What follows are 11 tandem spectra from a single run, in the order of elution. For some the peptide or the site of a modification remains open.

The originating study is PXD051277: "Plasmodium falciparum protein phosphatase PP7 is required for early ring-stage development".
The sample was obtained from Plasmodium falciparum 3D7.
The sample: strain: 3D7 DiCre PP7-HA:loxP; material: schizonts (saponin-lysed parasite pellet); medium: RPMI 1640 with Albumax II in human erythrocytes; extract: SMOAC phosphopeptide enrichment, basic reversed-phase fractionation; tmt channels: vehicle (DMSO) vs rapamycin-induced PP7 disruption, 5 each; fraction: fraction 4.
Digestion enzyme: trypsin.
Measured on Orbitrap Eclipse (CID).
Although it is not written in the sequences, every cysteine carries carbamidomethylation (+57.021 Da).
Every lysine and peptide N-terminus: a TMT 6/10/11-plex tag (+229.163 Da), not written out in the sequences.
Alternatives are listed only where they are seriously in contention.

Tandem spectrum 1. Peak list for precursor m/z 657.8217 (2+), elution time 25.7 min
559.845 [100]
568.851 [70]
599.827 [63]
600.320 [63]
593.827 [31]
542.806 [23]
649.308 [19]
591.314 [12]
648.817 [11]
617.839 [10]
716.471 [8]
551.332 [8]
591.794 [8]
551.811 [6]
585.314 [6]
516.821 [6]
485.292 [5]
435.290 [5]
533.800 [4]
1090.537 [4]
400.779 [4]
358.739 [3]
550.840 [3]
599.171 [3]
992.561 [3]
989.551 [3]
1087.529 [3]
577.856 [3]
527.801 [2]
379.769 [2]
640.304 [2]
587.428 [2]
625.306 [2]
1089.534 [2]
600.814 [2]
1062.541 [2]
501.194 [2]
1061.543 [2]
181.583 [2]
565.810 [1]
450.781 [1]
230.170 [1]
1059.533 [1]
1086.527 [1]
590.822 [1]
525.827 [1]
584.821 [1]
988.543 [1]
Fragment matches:
y5 599.171
b1 587.428
b2 716.471
b4^2+ 450.781
b6^2+ 591.794
y5-H3PO4 501.194
b5-H3PO4^2+ 485.292
b6-H3PO4^2+ 542.806
prec-H2O^2+ 648.817
prec-NH3^2+ 649.308
whole tag 230.170
ID: KEPSS[+79.9663]DN
Assignment confidence: strong, 90%
Other candidates: KEPS[+79.9663]SDN - very weak, 5%
Positional isomers that this scan does not fully resolve.

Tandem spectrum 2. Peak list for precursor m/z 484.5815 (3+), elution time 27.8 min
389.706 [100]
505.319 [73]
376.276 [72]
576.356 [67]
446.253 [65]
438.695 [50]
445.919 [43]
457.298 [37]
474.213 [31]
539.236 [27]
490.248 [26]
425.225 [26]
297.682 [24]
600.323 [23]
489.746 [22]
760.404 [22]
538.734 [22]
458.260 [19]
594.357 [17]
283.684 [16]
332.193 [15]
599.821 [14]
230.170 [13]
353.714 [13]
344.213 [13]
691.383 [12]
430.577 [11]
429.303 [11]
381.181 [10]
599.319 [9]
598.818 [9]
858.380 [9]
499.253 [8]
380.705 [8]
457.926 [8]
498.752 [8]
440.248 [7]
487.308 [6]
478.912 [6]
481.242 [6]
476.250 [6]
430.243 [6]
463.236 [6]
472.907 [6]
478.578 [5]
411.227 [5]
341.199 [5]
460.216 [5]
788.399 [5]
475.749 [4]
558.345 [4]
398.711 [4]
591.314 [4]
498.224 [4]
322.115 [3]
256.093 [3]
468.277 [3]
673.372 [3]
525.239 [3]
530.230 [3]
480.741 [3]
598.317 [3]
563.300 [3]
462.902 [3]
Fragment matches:
y1 376.276
y2 505.319
y3 576.356
y4 691.383
y5 858.380
y6^2+ 498.224
b1 344.213
b2 457.298
b3 594.357
b3^2+ 297.682
b4^2+ 381.181
b5^2+ 438.695
b6^2+ 474.213
b7^2+ 538.734
y2-H2O 487.308
y3-H2O 558.345
y4-H2O 673.372
y5-H3PO4 760.404
y5-H3PO4^2+ 380.705
b4-H3PO4^2+ 332.193
b5-H3PO4^2+ 389.706
b6-H3PO4^2+ 425.225
b7-H3PO4^2+ 489.746
a2 429.303
prec-H2O^3+ 478.578
whole tag 230.170
prec-H2O^3+ isotope 478.912
b7-H3PO4^2+ isotope 490.248
b7^2+ isotope 539.236
ID: NIHS[+79.9663]DAEK
Assignment confidence: very strong, 99%

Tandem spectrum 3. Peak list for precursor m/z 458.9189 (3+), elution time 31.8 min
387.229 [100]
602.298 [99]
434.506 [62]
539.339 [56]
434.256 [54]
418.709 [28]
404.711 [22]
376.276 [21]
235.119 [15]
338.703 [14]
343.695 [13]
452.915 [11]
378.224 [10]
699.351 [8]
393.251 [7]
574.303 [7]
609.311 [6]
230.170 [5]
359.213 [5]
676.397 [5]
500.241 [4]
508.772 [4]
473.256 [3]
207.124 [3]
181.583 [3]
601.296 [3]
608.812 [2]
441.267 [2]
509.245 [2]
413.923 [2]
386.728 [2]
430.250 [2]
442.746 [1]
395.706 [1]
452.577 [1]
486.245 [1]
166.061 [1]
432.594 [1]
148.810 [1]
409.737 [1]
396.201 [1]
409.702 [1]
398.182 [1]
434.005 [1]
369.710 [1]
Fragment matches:
y1 376.276
y2 539.339
y3 676.397
y3^2+ 338.703
y4^2+ 387.229
y6^2+ 508.772
b1 359.213
b2 473.256
b3 602.298
b4 699.351
b5^2+ 418.709
b6^2+ 500.241
y5-H2O^2+ 442.746
b5-H2O^2+ 409.702
a3 574.303
prec-H2O^3+ 452.915
PH-CO internal 207.124
PH internal 235.119
PHY internal 398.182
whole tag 230.170
ID: ENEPHYK
Assignment confidence: very strong, 99%

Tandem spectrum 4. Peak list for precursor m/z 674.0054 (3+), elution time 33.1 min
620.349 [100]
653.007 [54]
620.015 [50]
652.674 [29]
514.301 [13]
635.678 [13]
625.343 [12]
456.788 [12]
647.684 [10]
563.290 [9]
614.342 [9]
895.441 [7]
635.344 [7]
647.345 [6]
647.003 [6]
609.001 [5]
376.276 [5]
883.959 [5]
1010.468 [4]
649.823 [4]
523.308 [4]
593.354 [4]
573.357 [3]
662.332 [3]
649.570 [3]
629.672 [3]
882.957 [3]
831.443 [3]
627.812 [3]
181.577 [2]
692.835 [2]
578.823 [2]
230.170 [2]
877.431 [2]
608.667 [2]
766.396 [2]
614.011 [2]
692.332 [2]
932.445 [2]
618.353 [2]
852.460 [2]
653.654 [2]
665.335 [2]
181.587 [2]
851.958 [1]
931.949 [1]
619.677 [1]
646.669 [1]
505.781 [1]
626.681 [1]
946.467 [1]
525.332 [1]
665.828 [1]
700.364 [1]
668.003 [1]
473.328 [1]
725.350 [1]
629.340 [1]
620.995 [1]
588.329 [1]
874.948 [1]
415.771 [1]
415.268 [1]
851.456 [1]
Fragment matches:
y1 376.276
y2 523.308
y4 766.396
y5 895.441
y6 1010.468
b3^2+ 415.268
b4^2+ 505.781
b5^2+ 563.290
b6^2+ 627.812
b7^2+ 692.332
y3-CH4SO 573.357
y5-CH4SO 831.443
y5-H2O 877.431
y6-CH4SO 946.467
b4-H3PO4^2+ 456.788
b5-H3PO4^2+ 514.301
b6-H3PO4^2+ 578.823
b8-H3PO4^2+ 700.364
prec-CH4SO^3+ 652.674
prec-H2O^3+ 668.003
whole tag 230.170
b3^2+ isotope 415.771
prec-CH4SO^3+ isotope 653.007
b7^2+ isotope 692.835
ID: KNQT[+79.9663]DEENM[+15.9949]K
Assignment confidence: very strong, 99%

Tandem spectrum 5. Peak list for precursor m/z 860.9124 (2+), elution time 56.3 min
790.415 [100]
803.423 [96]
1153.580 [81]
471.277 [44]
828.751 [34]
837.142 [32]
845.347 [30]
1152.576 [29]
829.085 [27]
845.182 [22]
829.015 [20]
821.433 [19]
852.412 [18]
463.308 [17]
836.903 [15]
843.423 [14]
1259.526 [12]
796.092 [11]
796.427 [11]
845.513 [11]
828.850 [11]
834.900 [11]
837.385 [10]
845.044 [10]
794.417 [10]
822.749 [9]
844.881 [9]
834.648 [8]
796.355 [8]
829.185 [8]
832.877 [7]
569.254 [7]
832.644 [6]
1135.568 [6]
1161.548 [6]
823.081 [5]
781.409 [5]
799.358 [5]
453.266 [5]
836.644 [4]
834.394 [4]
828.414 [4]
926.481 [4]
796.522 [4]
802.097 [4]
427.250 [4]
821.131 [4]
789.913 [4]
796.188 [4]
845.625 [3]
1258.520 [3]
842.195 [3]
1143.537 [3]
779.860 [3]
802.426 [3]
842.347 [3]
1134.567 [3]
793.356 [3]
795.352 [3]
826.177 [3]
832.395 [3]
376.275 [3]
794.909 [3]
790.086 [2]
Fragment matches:
y1 376.275
y2 463.308
y6 926.481
y8 1152.576
b3 569.254
b5 795.352
b9 1258.520
y5-H2O 821.433
y8-H2O 1134.567
b3-H3PO4 471.277
ID: GTT[+79.9663]PESNFDSK
Assignment confidence: moderate, 75%
Other candidates: GT[+79.9663]TPESNFDSK - very weak, 10%
Positional isomers that this scan does not fully resolve.

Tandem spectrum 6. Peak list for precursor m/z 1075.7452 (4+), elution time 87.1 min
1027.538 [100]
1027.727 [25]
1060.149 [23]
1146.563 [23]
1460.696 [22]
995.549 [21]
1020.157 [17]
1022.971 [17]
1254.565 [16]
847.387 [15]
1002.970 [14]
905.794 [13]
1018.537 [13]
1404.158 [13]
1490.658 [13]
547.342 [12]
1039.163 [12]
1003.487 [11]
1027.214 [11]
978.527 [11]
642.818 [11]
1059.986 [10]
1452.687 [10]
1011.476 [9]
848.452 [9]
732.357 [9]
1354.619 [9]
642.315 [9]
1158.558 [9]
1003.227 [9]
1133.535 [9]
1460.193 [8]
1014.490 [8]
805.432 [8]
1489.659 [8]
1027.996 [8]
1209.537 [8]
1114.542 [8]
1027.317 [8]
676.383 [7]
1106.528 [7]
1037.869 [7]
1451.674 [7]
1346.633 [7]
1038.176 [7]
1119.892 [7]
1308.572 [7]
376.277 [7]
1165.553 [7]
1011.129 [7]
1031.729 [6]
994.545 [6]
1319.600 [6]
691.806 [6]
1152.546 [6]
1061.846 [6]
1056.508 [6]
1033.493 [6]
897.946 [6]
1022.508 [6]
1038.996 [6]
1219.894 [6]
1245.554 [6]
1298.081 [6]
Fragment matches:
y1 376.277
y3 547.342
y4 676.383
y5 805.432
b4 732.357
b5 847.387
b11 1489.659
b24^2+ 1460.193
y7-NH3 1003.487
y9-H3PO4 1146.563
y10-H3PO4^2+ 642.315
y14-H3PO4^2+ 848.452
y16-H2O^2+ 1002.970
b20-NH3^2+ 1245.554
b24-NH3^2+ 1451.674
y10-H3PO4^2+ isotope 642.818
b24^2+ isotope 1460.696
b11 isotope 1490.658
ID: INCDDNNLEGDSFNVANRNDSIVLHGS[+79.9663]NTEEGNK
Assignment confidence: moderate, 65%
Other candidates: INCDDNNLEGDSFNVANRNDSIVLHGSNT[+79.9663]EEGNK - very weak, 25%
Positional isomers that this scan does not fully resolve.

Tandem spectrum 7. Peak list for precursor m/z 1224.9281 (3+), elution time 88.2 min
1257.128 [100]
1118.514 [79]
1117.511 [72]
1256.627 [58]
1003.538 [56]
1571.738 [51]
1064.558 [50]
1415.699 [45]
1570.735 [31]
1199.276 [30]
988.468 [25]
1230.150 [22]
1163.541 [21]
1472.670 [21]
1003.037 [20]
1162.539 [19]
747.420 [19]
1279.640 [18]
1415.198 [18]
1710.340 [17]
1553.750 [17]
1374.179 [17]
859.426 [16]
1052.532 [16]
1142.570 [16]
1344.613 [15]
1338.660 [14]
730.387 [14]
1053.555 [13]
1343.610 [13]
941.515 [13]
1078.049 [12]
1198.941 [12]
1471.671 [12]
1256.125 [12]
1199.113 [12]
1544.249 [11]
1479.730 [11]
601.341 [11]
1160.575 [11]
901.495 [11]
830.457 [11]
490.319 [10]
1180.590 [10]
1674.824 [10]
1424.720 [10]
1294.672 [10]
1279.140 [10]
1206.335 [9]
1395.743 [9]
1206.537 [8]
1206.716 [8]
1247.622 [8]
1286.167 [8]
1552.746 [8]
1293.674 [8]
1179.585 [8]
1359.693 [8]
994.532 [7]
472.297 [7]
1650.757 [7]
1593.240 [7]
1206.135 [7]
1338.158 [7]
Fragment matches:
y2 490.319
y4 747.420
y7 1162.539
b2 472.297
b3 601.341
b4 730.387
b5 859.426
b6 988.468
b7 1117.511
b9 1343.610
b10 1471.671
b11 1570.735
b17^2+ 1256.125
y5-H3PO4 830.457
y6-H3PO4 901.495
y7-H3PO4 1064.558
y8-H3PO4 1179.585
y13-H3PO4^2+ 1003.037
b12-NH3 1650.757
b17-NH3^2+ 1247.622
PKEEID internal 941.515
b7 isotope 1118.514
y7 isotope 1163.541
y8-H3PO4 isotope 1180.590
b9 isotope 1344.613
b10 isotope 1472.670
b11 isotope 1571.738
ID: IEEEEEEPEQVPKEEIDYAT[+79.9663]QENK
Assignment confidence: very strong, 99%

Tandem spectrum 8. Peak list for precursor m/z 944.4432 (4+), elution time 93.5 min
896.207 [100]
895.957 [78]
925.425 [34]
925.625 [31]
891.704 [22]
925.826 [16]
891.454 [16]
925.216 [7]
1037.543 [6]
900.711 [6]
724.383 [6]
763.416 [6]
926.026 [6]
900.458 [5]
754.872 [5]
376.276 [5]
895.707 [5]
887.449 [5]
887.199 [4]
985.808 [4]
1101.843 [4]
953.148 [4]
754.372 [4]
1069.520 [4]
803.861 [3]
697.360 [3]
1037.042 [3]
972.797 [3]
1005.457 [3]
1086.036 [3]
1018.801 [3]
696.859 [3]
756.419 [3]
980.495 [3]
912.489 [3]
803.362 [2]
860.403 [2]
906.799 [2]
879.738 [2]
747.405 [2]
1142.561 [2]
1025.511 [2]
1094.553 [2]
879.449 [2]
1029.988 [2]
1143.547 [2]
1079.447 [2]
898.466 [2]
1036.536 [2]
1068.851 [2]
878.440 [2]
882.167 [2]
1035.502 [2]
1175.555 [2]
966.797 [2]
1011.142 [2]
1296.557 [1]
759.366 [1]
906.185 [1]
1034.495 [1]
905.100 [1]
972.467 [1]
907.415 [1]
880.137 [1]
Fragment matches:
y1 376.276
y5 763.416
y6 878.440
y7 1025.511
b4 724.383
b11^2+ 803.362
y9-NH3^2+ 747.405
y12-H3PO4^2+ 898.466
y14-H3PO4^2+ 1036.536
b10-H3PO4^2+ 696.859
b11-H3PO4^2+ 754.372
b10-H3PO4^2+ isotope 697.360
b11-H3PO4^2+ isotope 754.872
b11^2+ isotope 803.861
y14-H3PO4^2+ isotope 1037.042
y14-H3PO4^2+ 2nd isotope 1037.543
ID: HLEDLERS[+79.9663]NSDIYS[+79.9663]ESQKFDNASDK
Assignment confidence: very weak, 25%
Other candidates: HLEDLERSNS[+79.9663]DIYS[+79.9663]ESQKFDNASDK - very weak, 20%; HLEDLERS[+79.9663]NSDIYSES[+79.9663]QKFDNASDK - very weak, 20%; HLEDLERSNS[+79.9663]DIYSES[+79.9663]QKFDNASDK - very weak, 20%
Positional isomers that this scan does not fully resolve.

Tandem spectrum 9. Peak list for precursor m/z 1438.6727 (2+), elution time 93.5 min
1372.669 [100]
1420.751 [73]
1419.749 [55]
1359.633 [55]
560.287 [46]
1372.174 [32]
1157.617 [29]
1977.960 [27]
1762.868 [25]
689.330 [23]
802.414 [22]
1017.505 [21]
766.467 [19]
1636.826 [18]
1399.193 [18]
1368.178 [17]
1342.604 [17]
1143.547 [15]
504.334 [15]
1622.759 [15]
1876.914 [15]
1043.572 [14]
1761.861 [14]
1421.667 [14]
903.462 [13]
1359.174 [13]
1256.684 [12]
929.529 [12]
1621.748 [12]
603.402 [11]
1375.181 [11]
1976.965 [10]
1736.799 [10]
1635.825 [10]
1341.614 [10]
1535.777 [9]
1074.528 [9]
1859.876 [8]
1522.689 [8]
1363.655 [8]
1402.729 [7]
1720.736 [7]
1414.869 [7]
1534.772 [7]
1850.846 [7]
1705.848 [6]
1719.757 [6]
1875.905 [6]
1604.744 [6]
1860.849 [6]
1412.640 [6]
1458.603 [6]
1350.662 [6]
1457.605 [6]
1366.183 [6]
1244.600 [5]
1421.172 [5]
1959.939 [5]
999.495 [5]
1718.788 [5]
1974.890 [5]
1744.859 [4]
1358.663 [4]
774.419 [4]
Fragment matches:
y2 504.334
y3 603.402
y4 766.467
y5 929.529
y6 1043.572
y7 1157.617
y8 1256.684
y9 1419.749
y10 1534.772
y11 1635.825
b3 560.287
b4 689.330
b5 802.414
b6 903.462
b7 1017.505
b8 1074.528
b11 1457.605
y9-NH3 1402.729
y13-H3PO4 1761.861
y14-H3PO4 1875.905
y15-H3PO4 1976.965
b7-H2O 999.495
b9-H3PO4 1143.547
b10-H3PO4 1244.600
b11-H3PO4 1359.633
b12-H3PO4 1522.689
b13-H3PO4 1621.748
a5 774.419
y9 isotope 1420.751
b11 isotope 1458.603
y10 isotope 1535.777
b13-H3PO4 isotope 1622.759
y11 isotope 1636.826
y13-H3PO4 isotope 1762.868
ID: TNDEITNGS[+79.9663]TDYVNNYYVQK
Assignment confidence: very strong, 98%

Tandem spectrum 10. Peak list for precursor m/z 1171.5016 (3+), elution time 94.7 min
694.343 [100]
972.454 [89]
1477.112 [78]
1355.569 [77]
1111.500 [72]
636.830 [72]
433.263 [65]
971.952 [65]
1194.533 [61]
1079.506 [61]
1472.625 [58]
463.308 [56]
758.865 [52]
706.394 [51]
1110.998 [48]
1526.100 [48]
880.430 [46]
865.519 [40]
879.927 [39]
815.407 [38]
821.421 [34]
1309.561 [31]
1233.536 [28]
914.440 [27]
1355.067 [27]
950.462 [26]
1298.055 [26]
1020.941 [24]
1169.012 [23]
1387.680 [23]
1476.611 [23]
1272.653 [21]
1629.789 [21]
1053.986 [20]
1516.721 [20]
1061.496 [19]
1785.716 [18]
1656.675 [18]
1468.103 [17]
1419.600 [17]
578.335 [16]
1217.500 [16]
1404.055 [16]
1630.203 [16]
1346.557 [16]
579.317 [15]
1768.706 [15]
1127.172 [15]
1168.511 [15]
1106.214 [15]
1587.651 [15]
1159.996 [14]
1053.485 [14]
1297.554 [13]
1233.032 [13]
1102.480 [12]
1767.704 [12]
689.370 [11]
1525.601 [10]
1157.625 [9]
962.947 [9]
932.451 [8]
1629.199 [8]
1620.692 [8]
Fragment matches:
y2 463.308
y3 578.335
y4 706.394
y5 821.421
y6 950.462
y7 1079.506
y8 1194.533
y9 1309.561
y10 1472.625
y11 1587.651
b3 865.519
b3^2+ 433.263
b5 1157.625
b5^2+ 579.317
b6 1272.653
b6^2+ 636.830
b7 1387.680
b7^2+ 694.343
b8 1516.721
b8^2+ 758.865
b9^2+ 815.407
b10^2+ 879.927
b12^2+ 1020.941
b13^2+ 1102.480
b14^2+ 1159.996
b15^2+ 1217.500
b18^2+ 1404.055
b20^2+ 1525.601
y4-NH3 689.370
y6-H2O 932.451
y7-H2O 1061.496
y12-H3PO4 1656.675
y13-H3PO4 1785.716
b11-H3PO4^2+ 914.440
b12-H3PO4^2+ 971.952
b13-H3PO4^2+ 1053.485
b14-H3PO4^2+ 1110.998
b15-H3PO4^2+ 1168.511
b16-H3PO4^2+ 1233.032
b17-H3PO4^2+ 1297.554
b18-H3PO4^2+ 1355.067
b20-H3PO4^2+ 1476.611
b10^2+ isotope 880.430
b12-H3PO4^2+ isotope 972.454
b13-H3PO4^2+ isotope 1053.986
b14-H3PO4^2+ isotope 1111.500
b15-H3PO4^2+ isotope 1169.012
b16-H3PO4^2+ isotope 1233.536
b17-H3PO4^2+ isotope 1298.055
b18-H3PO4^2+ isotope 1355.569
b20-H3PO4^2+ isotope 1477.112
ID: KYDYEDDEIES[+79.9663]DYDDEEDQDSK
Assignment confidence: very strong, 99%

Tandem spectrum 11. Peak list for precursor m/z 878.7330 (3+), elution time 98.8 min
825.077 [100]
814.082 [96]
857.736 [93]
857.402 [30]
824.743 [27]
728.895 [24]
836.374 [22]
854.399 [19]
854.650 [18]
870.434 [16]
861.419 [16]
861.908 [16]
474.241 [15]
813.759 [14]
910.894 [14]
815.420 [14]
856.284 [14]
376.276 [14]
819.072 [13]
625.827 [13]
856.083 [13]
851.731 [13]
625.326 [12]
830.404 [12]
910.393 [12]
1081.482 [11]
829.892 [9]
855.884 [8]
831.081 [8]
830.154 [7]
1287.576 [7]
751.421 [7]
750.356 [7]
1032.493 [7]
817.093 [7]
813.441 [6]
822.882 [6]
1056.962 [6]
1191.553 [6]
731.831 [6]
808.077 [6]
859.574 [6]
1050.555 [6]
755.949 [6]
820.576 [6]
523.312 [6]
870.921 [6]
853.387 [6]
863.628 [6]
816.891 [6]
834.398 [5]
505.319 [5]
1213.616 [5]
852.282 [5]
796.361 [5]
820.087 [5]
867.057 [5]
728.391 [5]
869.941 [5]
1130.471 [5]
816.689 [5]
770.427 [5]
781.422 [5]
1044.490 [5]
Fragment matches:
y1 376.276
y2 505.319
y4 815.420
y6 1044.490
y8 1287.576
b2 474.241
b4 750.356
b12^2+ 910.393
y4-CH4SO 751.421
b8-H3PO4^2+ 625.326
prec-CH4SO^3+ 857.402
b8-H3PO4^2+ isotope 625.827
b12^2+ isotope 910.894
ID: EDFELFRT[+79.9663]NENDM[+15.9949]YEK
Assignment confidence: strong, 90%